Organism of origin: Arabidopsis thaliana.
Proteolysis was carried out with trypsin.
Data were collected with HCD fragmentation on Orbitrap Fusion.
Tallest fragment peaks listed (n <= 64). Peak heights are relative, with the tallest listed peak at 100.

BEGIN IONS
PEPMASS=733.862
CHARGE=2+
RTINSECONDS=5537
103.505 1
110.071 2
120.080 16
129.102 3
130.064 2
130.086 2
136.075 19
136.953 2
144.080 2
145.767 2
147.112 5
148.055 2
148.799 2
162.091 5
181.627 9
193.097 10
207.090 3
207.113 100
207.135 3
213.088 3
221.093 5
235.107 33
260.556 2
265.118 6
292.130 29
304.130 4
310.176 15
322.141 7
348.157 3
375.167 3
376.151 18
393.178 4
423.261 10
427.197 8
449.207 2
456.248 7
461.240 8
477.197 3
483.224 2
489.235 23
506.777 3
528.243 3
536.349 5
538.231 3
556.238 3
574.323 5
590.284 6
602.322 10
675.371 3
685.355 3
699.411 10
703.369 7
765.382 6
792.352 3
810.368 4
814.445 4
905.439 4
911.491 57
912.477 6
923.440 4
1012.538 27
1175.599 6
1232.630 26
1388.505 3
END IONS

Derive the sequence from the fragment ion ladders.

For the precursor at m/z 733.862 in charge state 2+, the neutral mass is 1465.709 Da.

y series, C-terminal residue first, counted from water plus a proton (19.018):
y1 147.112: +128.094 = K
y2 310.176: +163.064 = Y
y3 423.261: +113.085 = L/I
y4 536.349: +113.088 = L/I
y5 699.411: +163.062 = Y
y6 814.445: +115.034 = D
y7 911.491: +97.046 = P
y8 1012.538: +101.047 = T
y9 1175.599: +163.061 = Y
y10 1232.630: +57.031 = G
Last y ion to MH+: 234.09 = possibly A + Y, or F + S, or M(+15.99) + S (order not shown)

In the b series, reading runs from the N-terminus and begins at a proton (1.007):
b2 235.107: +234.100 = possibly A + Y, or F + S, or H + P (order not shown)
b3 292.130: +57.023 = G
b5 556.238: +264.108 = possibly T + Y (order not shown)

From these steps alone: {234.100}GYTPDYLLYK. L stands for leucine or isoleucine, which have the same mass.

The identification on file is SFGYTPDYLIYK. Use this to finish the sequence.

The gap of 234.100 is SF, calculated 234.100.
The peptide's calculated mass is 1465.713 Da.

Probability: 0.99
Peak assignments: y1 (147.112); y2 (310.176); y3 (423.261); y4 (536.349); y5 (699.411); y6 (814.445); y7 (911.491); y7^2 (456.248); y8 (1012.538); y8^2 (506.777); y9 (1175.599); y10 (1232.630); b2 (235.107); b3 (292.130); b5 (556.238); y1-H2O (129.102); y1-NH3 (130.086); b5-H2O (538.231); a2 (207.113); a5 (528.243); int(GY-CO) (193.097); int(PD) (213.088); int(GY) (221.093); int(YT) (265.118); int(GYT-H2O) (304.130); int(GYT) (322.141); int(PDY) (376.151); int(YTPD) (477.197); int(PDYL) (489.235); int(PDYLI) (602.322); int(PDYLIY) (765.382); imm F (120.080); imm Y (136.075)